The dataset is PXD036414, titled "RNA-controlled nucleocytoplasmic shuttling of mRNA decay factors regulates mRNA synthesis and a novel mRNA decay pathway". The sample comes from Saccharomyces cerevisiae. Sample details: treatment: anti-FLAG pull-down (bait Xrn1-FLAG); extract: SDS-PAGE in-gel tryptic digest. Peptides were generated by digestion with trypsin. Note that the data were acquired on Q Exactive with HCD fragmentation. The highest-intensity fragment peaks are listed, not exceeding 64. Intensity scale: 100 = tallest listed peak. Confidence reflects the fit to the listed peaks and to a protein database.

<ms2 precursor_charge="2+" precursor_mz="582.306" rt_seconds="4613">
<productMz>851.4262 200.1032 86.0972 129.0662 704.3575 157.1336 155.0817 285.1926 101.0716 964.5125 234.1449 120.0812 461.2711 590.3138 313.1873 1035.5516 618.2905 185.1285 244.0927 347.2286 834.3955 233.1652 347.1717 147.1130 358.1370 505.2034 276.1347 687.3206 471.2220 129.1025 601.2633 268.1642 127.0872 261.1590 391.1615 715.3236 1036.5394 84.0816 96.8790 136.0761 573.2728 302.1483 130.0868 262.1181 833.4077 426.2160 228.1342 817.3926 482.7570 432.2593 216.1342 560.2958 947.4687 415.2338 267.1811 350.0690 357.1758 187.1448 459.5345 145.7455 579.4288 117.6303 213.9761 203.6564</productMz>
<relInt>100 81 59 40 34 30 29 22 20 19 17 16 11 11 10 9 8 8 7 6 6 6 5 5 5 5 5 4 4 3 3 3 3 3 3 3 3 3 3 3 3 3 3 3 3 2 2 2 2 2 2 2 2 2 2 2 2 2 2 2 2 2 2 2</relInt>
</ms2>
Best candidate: GAAIFNENLSK (near certain, 99%)
PTMs: none
Elemental formula: C51H82N14O17
Calculated mass: 1162.5982 Da
Share of listed intensity explained: 85%
Source protein: m7GpppN-mRNA hydrolase (DCP2, P53550)
Peak assignments:
m/z 84.0816: immonium K-NH3
m/z 86.0972: immonium L/I
m/z 101.0716: a2+
m/z 120.0812: immonium F
m/z 129.0662: b2+
m/z 129.1025: y1-H2O+
m/z 130.0868: y1-NH3+
m/z 147.1130: y1+
m/z 157.1336: internal-AI-CO
m/z 185.1285: internal-AI
m/z 200.1032: b3+
m/z 216.1342: y2-H2O+
m/z 228.1342: internal-NL
m/z 233.1652: internal-IF-CO
m/z 234.1449: y2+
m/z 244.0927: internal-NE
m/z 261.1590: internal-IF
m/z 262.1181: internal-FN
m/z 285.1926: a4+
m/z 313.1873: b4+
m/z 347.2286: y3+
m/z 357.1758: internal-ENL
m/z 358.1370: internal-NEN
m/z 391.1615: internal-FNE
m/z 426.2160: y7++
m/z 461.2711: y4+
m/z 471.2220: internal-NENL
m/z 482.7570: y8++
m/z 505.2034: internal-FNEN
m/z 590.3138: y5+
m/z 704.3575: y6+
m/z 817.3926: b8+
m/z 833.4077: y7-H2O+
m/z 834.3955: y7-NH3+
m/z 851.4262: y7+
m/z 964.5125: y8+
m/z 1035.5516: y9+